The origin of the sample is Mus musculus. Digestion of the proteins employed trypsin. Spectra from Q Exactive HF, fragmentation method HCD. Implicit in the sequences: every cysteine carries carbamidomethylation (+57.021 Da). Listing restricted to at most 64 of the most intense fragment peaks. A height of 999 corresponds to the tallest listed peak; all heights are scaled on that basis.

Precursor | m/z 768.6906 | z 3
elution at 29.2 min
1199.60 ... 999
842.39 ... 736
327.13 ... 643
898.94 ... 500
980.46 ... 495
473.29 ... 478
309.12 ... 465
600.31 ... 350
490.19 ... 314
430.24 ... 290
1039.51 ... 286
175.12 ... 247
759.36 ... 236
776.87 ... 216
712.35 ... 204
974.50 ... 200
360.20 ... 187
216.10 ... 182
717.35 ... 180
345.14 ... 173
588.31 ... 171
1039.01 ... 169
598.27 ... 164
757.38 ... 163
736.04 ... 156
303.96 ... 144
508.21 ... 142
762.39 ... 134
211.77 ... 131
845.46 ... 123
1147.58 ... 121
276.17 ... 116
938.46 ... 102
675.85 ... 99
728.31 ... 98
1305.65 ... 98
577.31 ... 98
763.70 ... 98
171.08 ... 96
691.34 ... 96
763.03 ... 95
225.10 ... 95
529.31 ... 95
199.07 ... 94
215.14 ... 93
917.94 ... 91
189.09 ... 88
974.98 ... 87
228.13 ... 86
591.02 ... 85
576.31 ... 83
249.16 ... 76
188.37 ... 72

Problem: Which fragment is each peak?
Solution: 175.12 -> y1 +R; 360.20 -> y3 +GQ; 473.29 -> y4 +I; 588.31 -> y5 +D; 717.35 -> y6 +E; 845.46 -> y7 +K; 1199.60 -> y10 +PEQ; 600.31 -> y10++; 712.35 -> y12++ +SH; 776.87 -> y13++ +E; 842.39 -> y14++ +M; 898.94 -> y15++ +L; 980.46 -> y16++ +Y; 345.14 -> b3 +ESQ; 508.21 -> b4 +Y; 199.07 -> b2-H2O; 327.13 -> b3-H2O; 490.19 -> b4-H2O; 189.09 -> a2; 216.10 -> internal SQ; 225.10 -> internal SH

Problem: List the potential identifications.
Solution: ESQYLMESHPEQKEDIGQR
Confidence: 0.99

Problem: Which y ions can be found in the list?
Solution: y1, y3, y4, y5, y6, y7, y10, y12, y13, y14, y15 and y16.